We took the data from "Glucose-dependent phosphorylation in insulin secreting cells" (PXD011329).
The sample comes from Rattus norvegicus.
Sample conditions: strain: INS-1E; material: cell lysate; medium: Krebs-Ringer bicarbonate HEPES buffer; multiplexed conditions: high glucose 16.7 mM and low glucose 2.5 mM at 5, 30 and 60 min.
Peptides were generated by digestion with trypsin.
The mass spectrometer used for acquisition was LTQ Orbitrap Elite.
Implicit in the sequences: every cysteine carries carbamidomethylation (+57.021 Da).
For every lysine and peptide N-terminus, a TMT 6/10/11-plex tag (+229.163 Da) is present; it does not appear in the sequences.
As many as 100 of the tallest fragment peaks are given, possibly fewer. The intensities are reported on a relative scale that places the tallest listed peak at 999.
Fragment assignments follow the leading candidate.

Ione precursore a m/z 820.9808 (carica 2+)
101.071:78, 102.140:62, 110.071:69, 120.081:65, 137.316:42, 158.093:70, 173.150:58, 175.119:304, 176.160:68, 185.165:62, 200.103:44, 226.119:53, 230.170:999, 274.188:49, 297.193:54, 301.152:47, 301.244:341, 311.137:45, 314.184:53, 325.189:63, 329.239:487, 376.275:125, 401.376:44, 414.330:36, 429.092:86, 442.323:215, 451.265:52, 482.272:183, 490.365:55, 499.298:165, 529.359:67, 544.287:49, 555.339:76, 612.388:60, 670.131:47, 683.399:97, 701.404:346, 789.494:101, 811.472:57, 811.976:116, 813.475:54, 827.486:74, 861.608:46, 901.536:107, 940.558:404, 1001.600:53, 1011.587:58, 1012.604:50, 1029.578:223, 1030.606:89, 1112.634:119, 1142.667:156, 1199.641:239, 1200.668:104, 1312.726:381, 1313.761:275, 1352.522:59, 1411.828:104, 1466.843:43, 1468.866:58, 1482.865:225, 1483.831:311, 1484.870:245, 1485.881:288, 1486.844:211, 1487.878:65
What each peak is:
175.119 y1
274.188 y2
499.298 y5
612.388 y6
940.558 y9
1199.641 y12
1312.726 y13
329.239 b1
442.323 b2
529.359 b3
701.404 b5
1029.578 b8
1142.667 b9
1466.843 b13
158.093 y1-17
314.184 y3-17
482.272 y5-17
683.399 b5-18
301.244 a1
414.330 a2
811.976 precursor-18^2
226.119 PAG internal
325.189 PAGV internal
101.071 imm(Q)
230.170 whole tag
Interpretation: VLSGDLSQLPAGVR
ID confidence: near certain, 99%
Modified residues: only the fixed ones
Calculated monoisotopic mass: 1639.9460 Da
Precursor mass error: +0.6 ppm
Backbone bonds with an ion: 8 of 13
Precursor neutral mass: 1639.947 Da
Residues whose order the peaks leave open: G4-D5, L6-Q8, P10-G12